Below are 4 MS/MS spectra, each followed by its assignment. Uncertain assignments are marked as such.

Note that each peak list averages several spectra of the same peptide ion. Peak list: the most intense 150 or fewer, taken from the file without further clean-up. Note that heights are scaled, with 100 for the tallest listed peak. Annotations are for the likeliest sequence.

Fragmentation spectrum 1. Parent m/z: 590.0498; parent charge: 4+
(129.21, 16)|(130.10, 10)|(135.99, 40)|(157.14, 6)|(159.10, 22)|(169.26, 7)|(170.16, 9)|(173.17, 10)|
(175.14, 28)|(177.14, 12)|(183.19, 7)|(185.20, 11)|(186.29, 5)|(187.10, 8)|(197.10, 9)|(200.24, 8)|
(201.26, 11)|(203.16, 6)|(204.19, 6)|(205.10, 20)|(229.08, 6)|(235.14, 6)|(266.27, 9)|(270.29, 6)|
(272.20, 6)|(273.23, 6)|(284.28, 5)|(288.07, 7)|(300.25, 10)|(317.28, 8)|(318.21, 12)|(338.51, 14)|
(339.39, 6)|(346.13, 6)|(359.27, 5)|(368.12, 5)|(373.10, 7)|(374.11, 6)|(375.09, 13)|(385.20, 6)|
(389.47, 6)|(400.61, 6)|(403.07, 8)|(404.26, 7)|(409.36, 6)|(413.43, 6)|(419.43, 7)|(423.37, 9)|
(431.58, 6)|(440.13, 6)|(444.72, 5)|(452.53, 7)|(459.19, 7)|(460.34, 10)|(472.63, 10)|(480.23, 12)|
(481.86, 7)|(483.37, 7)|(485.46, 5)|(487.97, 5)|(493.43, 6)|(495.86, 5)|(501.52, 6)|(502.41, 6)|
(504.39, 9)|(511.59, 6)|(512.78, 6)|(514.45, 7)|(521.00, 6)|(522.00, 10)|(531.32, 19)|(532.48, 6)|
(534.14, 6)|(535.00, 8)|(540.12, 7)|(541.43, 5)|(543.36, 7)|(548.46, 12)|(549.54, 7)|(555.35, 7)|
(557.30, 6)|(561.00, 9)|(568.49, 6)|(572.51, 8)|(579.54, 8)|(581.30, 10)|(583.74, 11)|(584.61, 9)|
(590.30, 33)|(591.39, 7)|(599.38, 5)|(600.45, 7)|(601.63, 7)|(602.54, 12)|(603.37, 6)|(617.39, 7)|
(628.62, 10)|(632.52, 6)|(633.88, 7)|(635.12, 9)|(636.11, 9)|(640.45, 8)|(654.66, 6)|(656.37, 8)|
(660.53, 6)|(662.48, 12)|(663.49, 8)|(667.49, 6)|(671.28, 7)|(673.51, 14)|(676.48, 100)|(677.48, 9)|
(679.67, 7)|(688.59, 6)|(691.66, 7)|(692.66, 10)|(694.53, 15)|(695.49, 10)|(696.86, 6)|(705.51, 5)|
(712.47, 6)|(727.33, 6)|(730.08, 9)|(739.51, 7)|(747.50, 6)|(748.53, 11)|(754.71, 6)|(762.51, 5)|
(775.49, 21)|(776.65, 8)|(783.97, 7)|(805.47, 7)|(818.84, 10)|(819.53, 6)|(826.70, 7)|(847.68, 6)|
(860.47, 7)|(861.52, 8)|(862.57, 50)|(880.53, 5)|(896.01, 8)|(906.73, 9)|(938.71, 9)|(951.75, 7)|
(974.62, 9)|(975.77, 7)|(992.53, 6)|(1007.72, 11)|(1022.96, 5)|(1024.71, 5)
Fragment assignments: y1 at 175.14, y3 at 359.27, y4 at 460.34, y5 at 531.32, y6 at 694.53, b3 at 419.43, b4 at 548.46, b5 at 662.48, b6 at 775.49, b7 at 938.71, y6-H2O at 676.48, imm(Y) at 135.99, y5 13C at 532.48, y6-H2O 13C at 677.48, b6 13C at 776.65
Proposed sequence: YRVENLYEGPLDDVYATAIR
Probability: 0.99
Elemental formula: C106H161N27O34; Explained intensity: 21%; Backbone bonds with an ion: 10 of 19; Order not shown by the fragments: Y1-V3, E8-V14, A18-I19

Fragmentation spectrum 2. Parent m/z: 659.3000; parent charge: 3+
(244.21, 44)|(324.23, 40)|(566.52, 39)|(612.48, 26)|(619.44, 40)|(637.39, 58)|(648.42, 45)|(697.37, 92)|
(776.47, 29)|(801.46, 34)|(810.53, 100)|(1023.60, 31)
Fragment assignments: y5 at 637.39, b6 at 697.37, b7 at 810.53, b9 at 1023.60, b13-H2O++ at 776.47, a5 at 612.48
Proposed sequence: YPIEHGIVNNW(+15.99)DDMEK
Probability: 0.45
Next best: YPIEHGIVNNWDDM(+15.99)EK, 0.40

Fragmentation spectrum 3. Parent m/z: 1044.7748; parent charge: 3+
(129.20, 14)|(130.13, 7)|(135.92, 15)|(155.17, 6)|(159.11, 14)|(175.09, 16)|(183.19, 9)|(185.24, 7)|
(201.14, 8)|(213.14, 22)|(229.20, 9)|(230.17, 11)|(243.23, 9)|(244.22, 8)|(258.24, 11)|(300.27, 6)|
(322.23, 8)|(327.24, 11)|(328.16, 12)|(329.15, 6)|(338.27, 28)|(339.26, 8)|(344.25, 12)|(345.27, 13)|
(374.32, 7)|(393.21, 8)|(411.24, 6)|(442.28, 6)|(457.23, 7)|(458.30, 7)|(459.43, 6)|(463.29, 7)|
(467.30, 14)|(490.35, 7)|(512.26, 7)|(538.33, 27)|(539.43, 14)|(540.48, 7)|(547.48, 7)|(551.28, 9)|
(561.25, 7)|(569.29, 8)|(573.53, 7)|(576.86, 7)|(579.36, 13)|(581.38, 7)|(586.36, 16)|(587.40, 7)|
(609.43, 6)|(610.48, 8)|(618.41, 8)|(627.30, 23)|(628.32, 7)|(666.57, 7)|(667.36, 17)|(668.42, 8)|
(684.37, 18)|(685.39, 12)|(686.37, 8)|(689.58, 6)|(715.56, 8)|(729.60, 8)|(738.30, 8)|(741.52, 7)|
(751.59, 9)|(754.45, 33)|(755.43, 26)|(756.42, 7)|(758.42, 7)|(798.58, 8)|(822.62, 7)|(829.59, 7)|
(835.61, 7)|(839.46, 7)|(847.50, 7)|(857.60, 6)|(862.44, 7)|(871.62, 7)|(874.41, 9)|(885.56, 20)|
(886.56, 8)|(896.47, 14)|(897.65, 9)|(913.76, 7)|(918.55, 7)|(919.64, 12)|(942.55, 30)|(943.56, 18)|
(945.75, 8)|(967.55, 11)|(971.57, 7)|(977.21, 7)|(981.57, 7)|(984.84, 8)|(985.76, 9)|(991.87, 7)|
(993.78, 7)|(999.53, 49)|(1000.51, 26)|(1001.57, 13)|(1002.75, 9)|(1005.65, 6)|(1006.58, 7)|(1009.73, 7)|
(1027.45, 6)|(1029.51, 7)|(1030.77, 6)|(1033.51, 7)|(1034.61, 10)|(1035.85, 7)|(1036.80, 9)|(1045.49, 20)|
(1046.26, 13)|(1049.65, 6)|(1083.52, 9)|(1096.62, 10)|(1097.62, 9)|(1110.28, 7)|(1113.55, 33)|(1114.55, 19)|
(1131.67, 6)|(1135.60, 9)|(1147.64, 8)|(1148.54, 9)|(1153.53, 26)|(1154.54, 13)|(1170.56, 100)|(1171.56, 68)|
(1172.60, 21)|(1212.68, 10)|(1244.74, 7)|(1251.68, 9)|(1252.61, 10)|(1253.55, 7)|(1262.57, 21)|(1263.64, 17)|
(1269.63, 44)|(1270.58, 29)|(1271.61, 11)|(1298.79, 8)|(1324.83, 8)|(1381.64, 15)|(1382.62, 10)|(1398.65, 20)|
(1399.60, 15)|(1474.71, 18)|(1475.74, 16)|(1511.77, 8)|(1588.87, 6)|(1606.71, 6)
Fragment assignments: y1 at 175.09, y2 at 338.27, y3 at 467.30, y4 at 538.33, y5 at 667.36, y6 at 754.45, y7 at 885.56, y8 at 942.55, y9 at 999.53, y10 at 1113.55, y11 at 1170.56, y12 at 1269.63, y13 at 1398.65, y14 at 1511.77, b2 at 258.24, b3 at 345.27, b5 at 579.36, b9 at 847.50, b10 at 1033.51, b11 at 1147.64, b12 at 1262.57, b14 at 1474.71, y9-H2O at 981.57, y11-NH3 at 1153.53, y12-NH3 at 1252.61, y13-NH3 at 1381.64, b3-H2O at 327.24, b4-H2O at 490.35, b6-H2O at 618.41, b26-H2O++ at 1324.83, a2 at 230.17, imm(W) at 159.11, y5 13C at 668.42, y7 13C at 886.56, y8 13C at 943.56, y9 13C at 1000.51, y10 13C at 1114.55, y11-NH3 13C at 1154.54, y11 13C at 1171.56, y12-NH3 13C at 1253.55, b12 13C at 1263.64, y12 13C at 1270.58, y13-NH3 13C at 1382.62, y13 13C at 1399.60, b14 13C at 1475.74
Proposed sequence: WASYAGPGGWNDPDM(+15.99)LEVGNGGMSEAEYR
Probability: 0.95
Elemental formula: C135H190N36O47S2; Explained intensity: 49%; Backbone bonds with an ion: 22 of 28; Order not shown by the fragments: W1-A2, Y4-A5, G6-G9, P13-D14

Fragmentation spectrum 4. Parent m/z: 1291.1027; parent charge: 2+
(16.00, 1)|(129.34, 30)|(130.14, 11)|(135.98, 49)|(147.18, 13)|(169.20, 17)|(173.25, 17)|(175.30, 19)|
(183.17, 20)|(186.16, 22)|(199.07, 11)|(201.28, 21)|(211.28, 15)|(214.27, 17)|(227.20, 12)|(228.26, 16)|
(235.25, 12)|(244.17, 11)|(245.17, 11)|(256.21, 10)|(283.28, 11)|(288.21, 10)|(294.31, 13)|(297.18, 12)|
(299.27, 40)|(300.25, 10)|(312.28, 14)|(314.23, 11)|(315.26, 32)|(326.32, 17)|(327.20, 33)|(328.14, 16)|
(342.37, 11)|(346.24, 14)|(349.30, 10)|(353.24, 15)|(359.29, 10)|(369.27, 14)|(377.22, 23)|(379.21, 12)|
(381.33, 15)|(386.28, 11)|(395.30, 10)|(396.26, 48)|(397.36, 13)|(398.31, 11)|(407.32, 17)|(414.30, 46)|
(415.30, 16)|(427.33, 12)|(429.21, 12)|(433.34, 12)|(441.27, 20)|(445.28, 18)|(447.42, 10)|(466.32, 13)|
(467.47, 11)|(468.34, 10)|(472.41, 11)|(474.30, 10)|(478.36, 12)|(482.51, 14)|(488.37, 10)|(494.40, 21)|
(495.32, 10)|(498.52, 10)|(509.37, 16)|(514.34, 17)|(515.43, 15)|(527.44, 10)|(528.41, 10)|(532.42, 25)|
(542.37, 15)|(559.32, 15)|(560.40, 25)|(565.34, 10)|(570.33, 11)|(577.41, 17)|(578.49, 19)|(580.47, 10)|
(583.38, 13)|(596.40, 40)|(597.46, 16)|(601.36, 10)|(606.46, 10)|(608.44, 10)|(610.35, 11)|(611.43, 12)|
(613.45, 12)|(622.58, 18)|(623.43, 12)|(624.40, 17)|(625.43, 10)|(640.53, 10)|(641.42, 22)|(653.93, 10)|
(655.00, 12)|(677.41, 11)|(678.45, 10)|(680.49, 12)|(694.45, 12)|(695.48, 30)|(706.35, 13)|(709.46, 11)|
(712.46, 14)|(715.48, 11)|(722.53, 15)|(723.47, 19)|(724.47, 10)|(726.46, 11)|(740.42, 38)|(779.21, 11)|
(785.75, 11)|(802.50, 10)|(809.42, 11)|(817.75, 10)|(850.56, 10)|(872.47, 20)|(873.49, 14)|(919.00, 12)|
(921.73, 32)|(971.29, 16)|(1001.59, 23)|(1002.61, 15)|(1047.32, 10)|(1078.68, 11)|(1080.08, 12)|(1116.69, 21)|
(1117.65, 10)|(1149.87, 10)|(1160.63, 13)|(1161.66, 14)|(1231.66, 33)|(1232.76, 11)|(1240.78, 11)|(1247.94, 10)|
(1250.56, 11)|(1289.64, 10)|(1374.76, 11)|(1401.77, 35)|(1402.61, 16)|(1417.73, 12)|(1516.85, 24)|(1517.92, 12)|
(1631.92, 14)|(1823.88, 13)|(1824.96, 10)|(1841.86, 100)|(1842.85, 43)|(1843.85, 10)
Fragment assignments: y1 at 147.18, y2 at 294.31, y3 at 407.32, y4 at 494.40, y5 at 622.58, y7 at 872.47, y8 at 1001.59, y9 at 1116.69, y10 at 1231.66, y12 at 1401.77, y13 at 1516.85, y14 at 1631.92, y16 at 1841.86, y16++ at 921.73, y17++ at 971.29, b2 at 327.20, b3 at 414.30, b4 at 527.44, b5 at 641.42, b6 at 740.42, b3-H2O at 396.26, b4-H2O at 509.37, b5-NH3 at 624.40, b6-H2O at 722.53, b6-NH3 at 723.47, a2 at 299.27, a3 at 386.28, a5 at 613.45, a6 at 712.46, a7 at 809.42, b3-H2O 13C at 397.36, b3 13C at 415.30, b6-NH3 13C at 724.47, y7 13C at 873.49, y8 13C at 1002.61, y9 13C at 1117.65, y10 13C at 1232.76, y12 13C at 1402.61, y13 13C at 1517.92, y16 13C at 1842.85
Proposed sequence: YYSLNVPLDDGIDDESYQSLFK
Probability: 0.99
Elemental formula: C117H169N25O41; Explained intensity: 38%; Backbone bonds with an ion: 17 of 21; Species: Zea mays; Order not shown by the fragments: P7-L8, G11-I12, S16-Y17

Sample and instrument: The sample material stems from Zea mays. The fragmentation method was HCD. Fragment tolerance: 0.5 m/z.